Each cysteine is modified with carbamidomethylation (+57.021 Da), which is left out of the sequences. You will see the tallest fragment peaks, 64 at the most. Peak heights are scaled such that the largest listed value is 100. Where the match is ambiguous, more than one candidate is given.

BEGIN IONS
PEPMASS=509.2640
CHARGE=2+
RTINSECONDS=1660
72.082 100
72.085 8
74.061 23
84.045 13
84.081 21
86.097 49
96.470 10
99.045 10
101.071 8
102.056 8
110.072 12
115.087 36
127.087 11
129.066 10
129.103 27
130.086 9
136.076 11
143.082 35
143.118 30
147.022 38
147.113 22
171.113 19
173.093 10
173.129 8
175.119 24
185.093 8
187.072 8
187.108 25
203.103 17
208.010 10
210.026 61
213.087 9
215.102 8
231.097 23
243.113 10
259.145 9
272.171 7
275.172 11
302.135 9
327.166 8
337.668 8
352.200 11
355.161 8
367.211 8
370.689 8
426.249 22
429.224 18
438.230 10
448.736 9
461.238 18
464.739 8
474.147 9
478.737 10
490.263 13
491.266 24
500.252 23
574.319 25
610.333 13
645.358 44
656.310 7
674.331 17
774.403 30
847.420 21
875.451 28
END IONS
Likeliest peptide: AATEAIAN[+0.9840]GAK
Est. probability: 98%
Calculated monoisotopic mass: 1016.5138 Da
Precursor mass error: -0.4 ppm
Explained intensity: 39%
Cleavages seen: 7 of 10
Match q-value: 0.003
Species: Pristionchus pacificus
Observed mass: 1016.513 Da
Marked peaks: 86.097 -> imm L/I | 645.358 -> y7 | 115.087 -> a2 | 143.082 -> b2 | 774.403 -> y8 | 875.451 -> y9 | 129.103 -> y1-H2O | 574.319 -> y6 | 74.061 -> imm T | 147.113 -> y1 | 84.081 -> imm K-NH3 | 429.224 -> y9-H2O++ | 461.238 -> y5 | 84.045 -> imm E-H2O | 275.172 -> y3 | 438.230 -> y9++ | 302.135 -> internal ATE | 130.086 -> y1-NH3 | 355.161 -> b4-H2O | 464.739 -> y10-H2O++ | 102.056 -> imm E

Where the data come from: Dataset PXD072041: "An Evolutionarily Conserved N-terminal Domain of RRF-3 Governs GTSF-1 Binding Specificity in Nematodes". Organisms in this study: Caenorhabditis briggsae and Pristionchus pacificus. The sample was digested using trypsin. Fragmentation was carried out by HCD, with Q Exactive Plus as the instrument.